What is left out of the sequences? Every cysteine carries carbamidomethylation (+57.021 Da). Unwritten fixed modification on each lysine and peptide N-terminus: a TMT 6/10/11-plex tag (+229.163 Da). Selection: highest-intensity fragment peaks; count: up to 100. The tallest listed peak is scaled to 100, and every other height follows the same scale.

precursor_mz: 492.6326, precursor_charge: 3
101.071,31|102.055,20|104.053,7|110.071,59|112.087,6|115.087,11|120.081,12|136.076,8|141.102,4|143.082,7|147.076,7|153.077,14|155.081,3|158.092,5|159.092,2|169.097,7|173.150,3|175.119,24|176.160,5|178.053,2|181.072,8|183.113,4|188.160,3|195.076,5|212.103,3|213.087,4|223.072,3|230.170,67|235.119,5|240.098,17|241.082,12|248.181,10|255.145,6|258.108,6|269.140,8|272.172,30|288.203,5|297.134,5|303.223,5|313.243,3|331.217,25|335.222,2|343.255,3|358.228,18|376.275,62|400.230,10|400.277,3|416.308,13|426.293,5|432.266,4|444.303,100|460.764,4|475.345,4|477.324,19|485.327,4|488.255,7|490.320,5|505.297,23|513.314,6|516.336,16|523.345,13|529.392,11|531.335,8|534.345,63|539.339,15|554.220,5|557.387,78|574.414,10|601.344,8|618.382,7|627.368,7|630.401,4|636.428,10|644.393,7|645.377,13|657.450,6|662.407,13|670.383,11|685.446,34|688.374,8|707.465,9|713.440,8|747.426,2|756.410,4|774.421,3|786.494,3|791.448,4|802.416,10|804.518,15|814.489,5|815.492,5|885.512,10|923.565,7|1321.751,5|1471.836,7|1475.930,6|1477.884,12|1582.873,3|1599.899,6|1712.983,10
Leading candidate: TLLQEQGTK (firm)
Formula: C59[13C]8H116N14[15N]2O20
Monoisotopic mass: 1474.8761 Da
Precursor error: -0.1 ppm
Neutral mass: 1474.876 Da
Stretches of unproven order: none
Peak identities:
ion	m/z
b2	444.303
b3	557.387
tag ion	230.170
y3	534.345
y1	376.275
b4	685.446
imm. Q	101.071
b1	331.217
imm. E	102.055
y2	477.324
y3-H2O	516.336
y4-NH3	645.377
y4	662.407
a2	416.308
a3	529.392
y4-H2O	644.393
a4	657.450
b5+i	815.492
b5	814.489
b2-H2O	426.293
a1	303.223
y5	791.448
a5	786.494
y5-NH3	774.421

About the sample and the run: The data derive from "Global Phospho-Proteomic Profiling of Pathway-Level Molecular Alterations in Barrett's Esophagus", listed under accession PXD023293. The analysed material came from Homo sapiens. Recorded for this sample: material: esophageal biopsy; multiplexed: Barrett's esophagus, paired adjacent normal and non-Barrett's control biopsies. Digestion of the proteins employed trypsin. The data come from Q Exactive HF-X. Fragments with a clear isotope pattern were recalculated as singly charged ions.